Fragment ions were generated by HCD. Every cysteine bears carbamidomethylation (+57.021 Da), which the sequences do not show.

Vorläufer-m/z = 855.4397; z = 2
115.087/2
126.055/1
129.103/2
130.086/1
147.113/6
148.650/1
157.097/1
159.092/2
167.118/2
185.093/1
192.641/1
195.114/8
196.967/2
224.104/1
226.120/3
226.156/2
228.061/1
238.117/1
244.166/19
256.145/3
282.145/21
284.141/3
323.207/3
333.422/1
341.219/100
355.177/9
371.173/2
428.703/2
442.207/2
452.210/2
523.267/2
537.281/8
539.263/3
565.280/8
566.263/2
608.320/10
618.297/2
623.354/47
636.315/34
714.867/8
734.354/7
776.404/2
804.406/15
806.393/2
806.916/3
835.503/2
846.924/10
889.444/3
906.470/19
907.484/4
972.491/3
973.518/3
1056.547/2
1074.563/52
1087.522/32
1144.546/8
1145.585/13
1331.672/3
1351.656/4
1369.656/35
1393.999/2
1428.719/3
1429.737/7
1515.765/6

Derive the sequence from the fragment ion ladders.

The neutral mass of the precursor (m/z 855.4397, 2+) is 1708.865 Da.

y ions in order from the C-terminus, measured from water plus a proton (19.018):
y1 147.113: +128.095 = K
y2 244.166: +97.053 = P
y3 341.219: +97.053 = P
y? 623.354: +282.135 = an unread stretch
y? 906.470: +283.116 = maybe P + W; order not shown
y? 1074.563: +168.093 = maybe A + P; order not shown
y? 1331.672: +257.109 = maybe A + W, or E + Q; order not shown
y? 1428.719: +97.047 = P
y? 1515.765: +87.046 = S
Final y -> MH+: 194.11 = a gap consistent with P + P

From the N-terminus, the b series, with one proton (1.007) as its origin:
b2 195.114: +194.107 = a gap consistent with P + P
b3 282.145: +87.031 = S
b5 565.280: +283.135 = maybe P + W; order not shown
b6 636.315: +71.035 = A
b8 804.406: +168.091 = maybe A + P; order not shown
b10 972.491: +168.085 = maybe A + P; order not shown
b11 1087.522: +115.031 = D
b12 1144.546: +57.024 = G
b14 1369.656: +225.110 = maybe P + Q; order not shown
MH+ less water exceeds the last b ion by 322.21, corresponding to an unread stretch

From b 565.280, y 1331.672 and the neutral mass: 186.07 = W

What the steps support is [194.107 Da]SPWA[168.091 Da][168.085 Da]DG[225.110 Da]PPK; they leave the rest open.

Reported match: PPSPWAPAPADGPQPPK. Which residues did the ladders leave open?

PP accounts for the 194.107 gap (calc. 194.106).
PA accounts for the 168.091 gap (calc. 168.090).
PA accounts for the 168.085 gap (calc. 168.090).
PQ accounts for the 225.110 gap (calc. 225.111).
Whole peptide: calculated 1708.857 Da, measured 1708.865.

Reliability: 99%
Matched peaks: 147.113 y1, 244.166 y2, 341.219 y3, 623.354 y6, 906.470 y9, 1074.563 y11, 1331.672 y13, 1428.719 y14, 714.867 y14 2+, 1515.765 y15, 806.916 y16 2+, 195.114 b2, 282.145 b3, 565.280 b5, 636.315 b6, 804.406 b8, 972.491 b10, 1087.522 b11, 1144.546 b12, 1369.656 b14, 129.103 y1-H2O, 130.086 y1-NH3, 226.156 y2-H2O, 323.207 y3-H2O, 889.444 y9-NH3, 1056.547 y11-H2O, 1351.656 b14-H2O, 167.118 a2, 537.281 a5, 608.320 a6, 846.924 precursor-NH3 2+, 157.097 int. PS-CO, 185.093 int. PS, 226.120 int. PQ, 256.145 int. PW-CO, 284.141 int. PW, 355.177 int. PWA, 371.173 int. SPW, 442.207 int. SPWA, 523.267 int. PWAPA, 539.263 int. PSPWA, 159.092 imm W